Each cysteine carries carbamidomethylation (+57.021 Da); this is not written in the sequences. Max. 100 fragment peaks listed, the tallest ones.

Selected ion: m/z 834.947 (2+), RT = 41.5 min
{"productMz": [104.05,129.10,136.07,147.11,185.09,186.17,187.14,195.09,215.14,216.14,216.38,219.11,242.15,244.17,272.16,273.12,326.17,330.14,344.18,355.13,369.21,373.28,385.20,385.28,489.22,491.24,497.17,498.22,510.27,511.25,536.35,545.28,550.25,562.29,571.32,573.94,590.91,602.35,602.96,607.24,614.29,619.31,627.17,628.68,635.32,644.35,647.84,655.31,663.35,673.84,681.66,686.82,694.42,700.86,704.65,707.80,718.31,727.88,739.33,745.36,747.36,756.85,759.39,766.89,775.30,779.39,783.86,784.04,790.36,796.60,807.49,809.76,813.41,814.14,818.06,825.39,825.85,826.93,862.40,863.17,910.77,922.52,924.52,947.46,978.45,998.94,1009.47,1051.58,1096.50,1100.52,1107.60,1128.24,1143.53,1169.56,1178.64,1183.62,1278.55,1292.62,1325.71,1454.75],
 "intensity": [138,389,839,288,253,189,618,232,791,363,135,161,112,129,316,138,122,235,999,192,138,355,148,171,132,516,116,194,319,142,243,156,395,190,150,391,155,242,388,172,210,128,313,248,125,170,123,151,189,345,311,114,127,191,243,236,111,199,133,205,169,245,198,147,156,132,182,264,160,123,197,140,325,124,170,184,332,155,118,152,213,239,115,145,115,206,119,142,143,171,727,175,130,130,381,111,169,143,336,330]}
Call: TLEFAGQDLSAYLLK
Probability correct: 99%
Matched intensity: 34%; Backbone bonds with an ion: 10 of 14; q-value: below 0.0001; Source protein: Actin-like protein 8 (ACTL8, Q9H568); Order not shown by the fragments: T1-L2, S10-A11, L13-K15
Ions assigned: 136.07 [Imm-Y]; 187.14 [a2]; 215.14 [b2]; 326.17 [b3-H2O]; 344.18 [b3]; 373.28 [y3]; 491.24 [b4]; 536.35 [y4]; 562.29 [b5]; 619.31 [b6]; 663.35 [y12++]; 694.42 [y6]; 727.88 [y13++]; 747.36 [b7]; 807.49 [y7]; 862.40 [b8]; 922.52 [y8]; 1107.60 [y10]; 1178.64 [y11]; 1325.71 [y12]; 1454.75 [y13]

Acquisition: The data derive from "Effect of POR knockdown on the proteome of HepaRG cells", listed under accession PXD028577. The origin of the sample is Homo sapiens. Sample conditions: strain: HepaRG; material: differentiated HepaRG cells. The digesting enzyme was trypsin. Instrument of acquisition: 6550 iFunnel Q-TOF LC/MS.